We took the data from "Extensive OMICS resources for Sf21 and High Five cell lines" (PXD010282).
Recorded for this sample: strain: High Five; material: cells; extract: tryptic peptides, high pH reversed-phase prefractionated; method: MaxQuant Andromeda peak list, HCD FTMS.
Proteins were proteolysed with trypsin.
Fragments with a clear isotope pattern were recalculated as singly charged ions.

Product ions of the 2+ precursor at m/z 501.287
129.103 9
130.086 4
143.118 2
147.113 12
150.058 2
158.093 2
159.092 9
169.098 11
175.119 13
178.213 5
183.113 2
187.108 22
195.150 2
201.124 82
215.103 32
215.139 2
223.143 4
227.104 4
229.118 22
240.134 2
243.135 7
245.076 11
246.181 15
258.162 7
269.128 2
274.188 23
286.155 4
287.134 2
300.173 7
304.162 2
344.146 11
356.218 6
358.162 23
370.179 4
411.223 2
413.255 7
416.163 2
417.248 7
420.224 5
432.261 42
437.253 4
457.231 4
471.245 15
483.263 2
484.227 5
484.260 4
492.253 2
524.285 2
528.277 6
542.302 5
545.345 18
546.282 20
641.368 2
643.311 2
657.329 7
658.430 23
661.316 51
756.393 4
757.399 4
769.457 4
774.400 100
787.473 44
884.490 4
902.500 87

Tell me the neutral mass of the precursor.
In daltons, 1000.559, from (m/z − 1.00728) × 2.

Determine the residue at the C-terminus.
Lysine (K).

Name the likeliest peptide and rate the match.
1. VDELIWVK: 99%

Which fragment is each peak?
m/z 147.11: y1
m/z 246.18: y2
m/z 432.26: y3
m/z 545.35: y4
m/z 658.43: y5
m/z 787.47: y6
m/z 902.50: y7
m/z 215.10: b2
m/z 344.15: b3
m/z 457.23: b4
m/z 756.39: b6
m/z 129.10: y1-H2O
m/z 130.09: y1-NH3
m/z 769.46: y6-H2O
m/z 884.49: y7-H2O
m/z 187.11: a2
m/z 356.22: int. ELI
m/z 358.16: int. DEL
m/z 413.26: int. LIW
m/z 471.25: int. DELI
m/z 542.30: int. ELIW
m/z 159.09: W immonium

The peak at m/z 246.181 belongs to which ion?
m/z 246.181: y2, the last 2 residues (VK), charge 1+.

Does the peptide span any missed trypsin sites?
None were missed.

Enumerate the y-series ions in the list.
y1, y2, y3, y4, y5, y6 and y7.

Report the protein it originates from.
mRNA m(6)A methyltransferase (LOC118277280, A0A9R0DSI7, Spodoptera frugiperda), residues 435 to 442 (not unique: other genes encoding it, 3).